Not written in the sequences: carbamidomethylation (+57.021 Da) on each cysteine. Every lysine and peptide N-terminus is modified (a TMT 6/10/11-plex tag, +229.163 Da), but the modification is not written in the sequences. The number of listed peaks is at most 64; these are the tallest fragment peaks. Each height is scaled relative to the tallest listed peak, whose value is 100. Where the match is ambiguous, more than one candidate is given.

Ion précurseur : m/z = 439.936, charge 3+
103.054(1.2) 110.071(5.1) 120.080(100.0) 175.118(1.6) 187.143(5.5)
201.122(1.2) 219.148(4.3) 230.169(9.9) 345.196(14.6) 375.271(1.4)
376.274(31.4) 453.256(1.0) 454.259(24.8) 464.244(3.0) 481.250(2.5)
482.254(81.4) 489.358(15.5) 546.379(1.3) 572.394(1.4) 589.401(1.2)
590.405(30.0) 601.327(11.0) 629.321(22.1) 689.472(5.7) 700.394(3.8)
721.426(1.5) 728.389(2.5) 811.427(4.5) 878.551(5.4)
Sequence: DHFVTIK, confident, 99%
Chemical formula: C56[13C]8H102N12[15N]2O15
Monoisotopic mass: 1316.7858 Da
Matched intensity: 93%
Bond coverage: 6 of 6
Source protein: Metalloendopeptidase (NEMVEDRAFT_v1g124608, A7SNB7)
Residues: 82-88
Order not shown by the fragments: none
Annotation:
mz,ion
110.071,imm. H
120.080,imm. F
201.122,VT internal
230.169,intact tag
345.196,b_1
376.274,y_1
454.259,a_2
464.244,b_2-H2O
482.254,b_2
489.358,y_2
572.394,y_3-H2O
590.405,y_3
601.327,a_3
629.321,b_3
689.472,y_4
700.394,a_4
728.389,b_4
811.427,b_5-H2O

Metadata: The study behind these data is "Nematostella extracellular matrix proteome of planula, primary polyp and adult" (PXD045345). Sample organism: Nematostella vectensis. The sample: material: decellularized mesoglea (extracellular matrix). Protein cleavage by trypsin. Acquisition instrument: Q Exactive.